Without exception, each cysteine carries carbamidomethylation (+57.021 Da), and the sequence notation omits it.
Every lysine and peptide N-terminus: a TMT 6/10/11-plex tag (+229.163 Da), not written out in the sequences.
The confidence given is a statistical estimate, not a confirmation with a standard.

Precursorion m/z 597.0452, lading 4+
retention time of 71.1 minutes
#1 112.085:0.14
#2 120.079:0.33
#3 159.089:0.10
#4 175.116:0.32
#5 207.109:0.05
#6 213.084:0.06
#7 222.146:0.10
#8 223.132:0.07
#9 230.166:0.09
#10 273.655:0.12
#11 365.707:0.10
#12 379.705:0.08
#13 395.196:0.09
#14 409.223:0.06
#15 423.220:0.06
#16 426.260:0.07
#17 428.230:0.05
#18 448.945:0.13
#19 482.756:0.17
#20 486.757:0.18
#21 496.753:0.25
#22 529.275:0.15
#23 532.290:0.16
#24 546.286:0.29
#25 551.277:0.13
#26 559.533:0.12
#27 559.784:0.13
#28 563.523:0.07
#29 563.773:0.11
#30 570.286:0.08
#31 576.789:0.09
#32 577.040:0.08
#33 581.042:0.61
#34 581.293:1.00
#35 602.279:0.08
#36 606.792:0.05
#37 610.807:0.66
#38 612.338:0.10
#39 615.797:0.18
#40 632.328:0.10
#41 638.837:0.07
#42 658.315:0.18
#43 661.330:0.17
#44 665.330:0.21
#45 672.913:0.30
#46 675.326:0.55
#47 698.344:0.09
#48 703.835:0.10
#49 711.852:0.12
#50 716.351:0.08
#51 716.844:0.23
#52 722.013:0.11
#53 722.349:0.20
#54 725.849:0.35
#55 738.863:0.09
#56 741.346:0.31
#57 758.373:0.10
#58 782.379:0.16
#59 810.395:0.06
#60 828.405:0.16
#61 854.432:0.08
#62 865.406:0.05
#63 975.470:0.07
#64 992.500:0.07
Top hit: GRWESFVEETLM[Oxidation]ETNRR
Estimated confidence: 99%
Calculated monoisotopic mass: 2384.1746 Da; Mass error: -9.6 ppm; Bonds covered: 11 of 16; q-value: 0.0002; Protein: Serine/threonine-protein phosphatase 6 regulatory subunit 2 (Ppp6r2, Q8R3Q2); Residues: 515-531; Species: Mus musculus; Precursor neutral mass: 2384.152 Da
Assigned peaks: y1 (175.116), y3++ (223.132), y4++ (273.655), b2++ (222.146), b4++ (379.705), b5++ (423.220), b6 (992.500), b6++ (496.753), b7++ (546.286), b8++ (610.807), b9++ (675.326), b10++ (725.849), y3-NH3 (428.230), y4-NH3 (529.275), y5-NH3 (658.315), y6-CH4SO (758.373), b2-NH3 (426.260), b3-NH3 (612.338), b5-NH3 (828.405), b6-NH3 (975.470), b10-H2O++ (716.844), p-CH4SO++++ (581.042), immonium R-NH3 (112.085), immonium F (120.079), immonium W (159.089), intact tag (230.166), p-CH4SO++++ isotope (581.293)

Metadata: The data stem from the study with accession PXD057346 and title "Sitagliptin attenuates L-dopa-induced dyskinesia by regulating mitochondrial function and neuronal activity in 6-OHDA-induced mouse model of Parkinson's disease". The specimen is from Mus musculus. The sample: run type: fraction series; material: striatum; mixed conditions: vehicle + L-dopa and sitagliptin + L-dopa; fraction: fraction 03. The protease used was trypsin. MS/MS on Orbitrap Exploris 240, fragmentation by HCD.